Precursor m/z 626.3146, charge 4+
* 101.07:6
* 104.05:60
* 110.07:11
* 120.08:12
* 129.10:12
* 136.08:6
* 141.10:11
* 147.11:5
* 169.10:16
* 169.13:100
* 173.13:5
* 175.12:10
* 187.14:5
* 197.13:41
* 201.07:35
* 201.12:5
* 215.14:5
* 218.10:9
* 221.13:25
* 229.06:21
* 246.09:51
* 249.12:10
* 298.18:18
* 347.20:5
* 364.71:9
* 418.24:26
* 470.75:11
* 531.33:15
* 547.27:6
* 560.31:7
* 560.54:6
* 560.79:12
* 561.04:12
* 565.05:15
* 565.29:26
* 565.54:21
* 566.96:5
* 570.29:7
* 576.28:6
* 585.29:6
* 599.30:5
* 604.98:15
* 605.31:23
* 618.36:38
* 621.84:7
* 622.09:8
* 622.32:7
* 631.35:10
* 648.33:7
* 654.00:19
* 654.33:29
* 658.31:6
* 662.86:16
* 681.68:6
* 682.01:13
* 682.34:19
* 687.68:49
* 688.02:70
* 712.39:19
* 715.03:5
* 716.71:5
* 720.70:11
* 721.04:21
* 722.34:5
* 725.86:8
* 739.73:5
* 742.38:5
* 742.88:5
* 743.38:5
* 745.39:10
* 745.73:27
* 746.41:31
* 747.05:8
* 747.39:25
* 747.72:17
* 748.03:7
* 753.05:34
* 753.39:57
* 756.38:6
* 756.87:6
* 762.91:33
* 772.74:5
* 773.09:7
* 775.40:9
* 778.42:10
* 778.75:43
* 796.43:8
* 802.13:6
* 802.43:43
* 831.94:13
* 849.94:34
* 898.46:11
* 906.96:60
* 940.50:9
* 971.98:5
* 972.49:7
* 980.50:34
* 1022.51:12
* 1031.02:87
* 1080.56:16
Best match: MNPVTFNC[Propionamide]TVLRDGHQSLAATR
Match probability: 0.90
Monoisotopic mass: 2501.2267 Da; Precursor mass error: +1.0 ppm; Matched intensity: 69%; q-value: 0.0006; Species: Akkermansia muciniphila; Residues whose order the peaks leave open: M1-N2, L11-D13, G14-H15, A20-T21
Fragment ions: 101.07 is immonium Q, 104.05 is immonium M, 110.07 is immonium H, 120.08 is immonium F, 169.13 is internal PV-CO, 173.13 is internal VT-CO, 175.12 is y1, 197.13 is internal PV, 201.12 is internal VT, 218.10 is a2, 221.13 is internal TF-CO, 229.06 is b2-NH3, 246.09 is b2, 249.12 is internal TF, 298.18 is internal PVT, 347.20 is y3, 364.71 is y7-H2O++, 418.24 is y4, 470.75 is y9++, 531.33 is y5, 565.05 is y20++++, 565.29 is y20++++ M+1, 565.54 is y20++++ M+2, 566.96 is y15+++, 604.98 is y16+++, 605.31 is y16+++ M+1, 618.36 is y6, 654.00 is y17+++, 654.33 is y17+++ M+1, 662.86 is y12++, 687.68 is y18+++, 688.02 is y18+++ M+1, 712.39 is y13++, 720.70 is y19+++, 721.04 is y19+++ M+1, 746.41 is y7, 753.05 is y20+++, 753.39 is y20+++ M+1, 762.91 is y14++, 849.94 is y15++, 906.96 is y16++, 940.50 is y9, 971.98 is y17-NH3++, 980.50 is y17++, 1022.51 is y18-NH3++, 1031.02 is y18++, 1080.56 is y19++

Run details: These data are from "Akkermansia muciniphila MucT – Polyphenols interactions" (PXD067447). Source organism: Akkermansia muciniphila ATCC BAA-835. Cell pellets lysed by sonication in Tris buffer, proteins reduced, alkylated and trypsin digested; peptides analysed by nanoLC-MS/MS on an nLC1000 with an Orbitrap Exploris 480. Recorded for this sample: strain: MucT (ATCC BAA-835); material: cells; medium: basal medium; treatment: vehicle control; time: 21 h. Proteins were subjected to digestion with trypsin. Precursors were fragmented using HCD; instrument: Orbitrap Exploris 480.